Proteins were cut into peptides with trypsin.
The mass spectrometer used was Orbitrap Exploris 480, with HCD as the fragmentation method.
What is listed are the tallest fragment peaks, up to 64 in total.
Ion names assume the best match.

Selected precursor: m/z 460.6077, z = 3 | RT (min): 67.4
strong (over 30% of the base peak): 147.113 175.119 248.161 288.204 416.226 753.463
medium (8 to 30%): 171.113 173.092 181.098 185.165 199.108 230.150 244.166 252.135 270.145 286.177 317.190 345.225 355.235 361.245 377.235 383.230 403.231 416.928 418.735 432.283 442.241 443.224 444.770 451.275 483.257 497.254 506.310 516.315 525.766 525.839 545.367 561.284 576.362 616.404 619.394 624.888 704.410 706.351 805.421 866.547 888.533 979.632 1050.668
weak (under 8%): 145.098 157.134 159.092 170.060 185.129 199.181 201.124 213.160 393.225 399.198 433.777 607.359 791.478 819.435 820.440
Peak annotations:
147.113  y1 +K
248.161  y2 +T
361.245  y3 +L
432.283  y4 +A
545.367  y5 +L
616.404  y6 +A
753.463  y7 +H
377.235  y7^2
866.547  y8 +I
433.777  y8^2
979.632  y9 +L
1050.668  y10 +A
525.839  y10^2
576.362  y11^2 +T
624.888  y12^2 +P
416.928  y12^3
230.150  y2-H2O
252.135  internal-PTA-H2O
270.145  internal-PTA
286.177  internal-TAL
383.230  internal-PTAL
393.225  internal-HALA
Top hit: MPTALIHALALTK
Conf.: 0.99
Modifications: none; Molecular formula: C63H110N16O16S; Theoretical neutral mass: 1378.8006 Da; Precursor mass error: +0.5 ppm; Share of listed intensity explained: 37%; Bond coverage: 12 of 12; Measured neutral mass: 1378.801 Da